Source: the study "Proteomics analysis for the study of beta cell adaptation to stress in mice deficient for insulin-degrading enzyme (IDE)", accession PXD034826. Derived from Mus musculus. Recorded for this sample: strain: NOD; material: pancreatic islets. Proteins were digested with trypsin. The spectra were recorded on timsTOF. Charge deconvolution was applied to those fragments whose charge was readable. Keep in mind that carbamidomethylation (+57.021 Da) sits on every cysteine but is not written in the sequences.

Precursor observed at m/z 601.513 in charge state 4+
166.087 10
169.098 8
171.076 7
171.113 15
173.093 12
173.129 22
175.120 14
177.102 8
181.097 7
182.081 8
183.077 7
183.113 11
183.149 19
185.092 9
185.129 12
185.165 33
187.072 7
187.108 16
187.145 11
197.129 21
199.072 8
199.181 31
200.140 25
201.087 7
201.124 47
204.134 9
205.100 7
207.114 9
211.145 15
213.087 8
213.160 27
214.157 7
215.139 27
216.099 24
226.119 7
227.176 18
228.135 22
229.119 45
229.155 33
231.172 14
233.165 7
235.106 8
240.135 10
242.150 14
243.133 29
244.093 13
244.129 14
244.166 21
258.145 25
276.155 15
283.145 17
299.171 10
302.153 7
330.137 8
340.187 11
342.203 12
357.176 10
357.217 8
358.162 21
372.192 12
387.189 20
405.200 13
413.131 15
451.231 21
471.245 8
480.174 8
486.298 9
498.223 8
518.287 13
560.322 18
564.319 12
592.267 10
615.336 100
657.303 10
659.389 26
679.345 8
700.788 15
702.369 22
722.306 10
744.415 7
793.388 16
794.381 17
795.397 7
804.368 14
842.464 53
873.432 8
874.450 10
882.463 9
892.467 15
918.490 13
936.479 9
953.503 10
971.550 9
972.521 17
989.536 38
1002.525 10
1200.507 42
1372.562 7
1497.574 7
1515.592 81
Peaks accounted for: 199.072 is b_2-NH3+, 216.099 is b_2+, 258.145 is y_2-H2O+, 276.155 is y_2+, 299.171 is y_5-H2O++, 330.137 is b_3+, 340.187 is internal PIE, 387.189 is y_3-H2O+, 405.200 is y_3+, 518.287 is y_4+, 615.336 is y_5+, 702.369 is y_6+, 1497.574 is b_14-H2O+, 1515.592 is b_14+
Sequence: TNNIAYEDVVGGEDWSPIEEK with a calcium ion in place of two protons (+37.947 Da) (unlocalised) (about even, 40%)